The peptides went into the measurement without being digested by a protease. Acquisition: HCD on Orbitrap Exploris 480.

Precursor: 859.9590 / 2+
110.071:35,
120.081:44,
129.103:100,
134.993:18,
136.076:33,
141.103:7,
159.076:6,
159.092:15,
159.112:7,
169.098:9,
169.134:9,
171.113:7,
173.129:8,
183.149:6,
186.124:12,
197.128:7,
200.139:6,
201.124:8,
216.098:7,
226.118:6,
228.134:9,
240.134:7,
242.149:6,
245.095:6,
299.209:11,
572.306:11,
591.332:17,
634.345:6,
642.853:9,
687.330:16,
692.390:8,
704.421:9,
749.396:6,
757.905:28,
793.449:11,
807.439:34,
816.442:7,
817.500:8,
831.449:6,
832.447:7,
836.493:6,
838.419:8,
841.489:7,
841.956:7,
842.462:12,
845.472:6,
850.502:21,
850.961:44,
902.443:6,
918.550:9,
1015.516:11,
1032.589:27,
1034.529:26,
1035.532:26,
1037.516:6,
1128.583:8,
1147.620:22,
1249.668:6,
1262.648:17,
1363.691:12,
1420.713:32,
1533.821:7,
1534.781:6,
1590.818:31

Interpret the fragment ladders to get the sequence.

The uncharged mass of the precursor at m/z 859.9590 (2+) is 1717.903 Da.

y ions, from the C-terminus, starting at water plus a proton (19.018):
y ion 591.332: +572.314 = residues left unassigned
y ion 704.421: +113.089 = L/I
y ion 817.500: +113.079 = L/I
y ion 918.550: +101.050 = T
y ion 1032.589: +114.039 = N
y ion 1147.620: +115.031 = D
y ion 1262.648: +115.028 = D
y ion 1363.691: +101.043 = T
y ion 1420.713: +57.022 = G
y ion 1590.818: +170.105 = maybe A + V, or G + L/I; order not shown
From the end of the y ladder to the whole peptide (MH+): 128.09 = K

b series, read from the N-terminus, starting from a proton (1.007):
b2 186.124: +185.117 = maybe G + K; order not shown
b3 299.209: +113.085 = L/I
b ion 572.306: +273.097 = maybe S + W; order not shown
b ion 687.330: +115.024 = D
b ion 1015.516: +328.186 = residues left unassigned
b ion 1128.583: +113.067 = L/I
What remains between the final b ion and the whole peptide (MH+, less water)? 572.32 = residues left unassigned

Across the two ladders, b 186.124 to the complement of y 1590.818: 57.02 = G

Sequence with mass gaps: KGLGTDDNTLL{572.314}. L stands for leucine or isoleucine, which have the same mass.

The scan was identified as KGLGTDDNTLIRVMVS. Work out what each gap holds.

572.314 Da is RVMVS, whose residues add up to 572.310.
Total: 1717.903 Da calculated, 1717.903 Da from the precursor.

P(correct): 0.99
Ion assignments: 159.076: internal-GT; 169.098: b2-17; 171.113: internal-GL; 186.124: b2; 216.098: internal-NT; 228.134: internal-GLG; 299.209: b3; 572.306: b6; 591.332: y5; 634.345: b12-17^2; 642.853: b12^2; 687.330: b7; 692.390: b13^2; 704.421: y6; 749.396: b14-17^2; 757.905: b14^2; 807.439: b15^2; 817.500: y7; 850.961: prec-18^2; 918.550: y8; 1015.516: b10; 1032.589: y9; 1128.583: b11; 1147.620: y10; 1262.648: y11; 1363.691: y12; 1420.713: y13; 1590.818: y15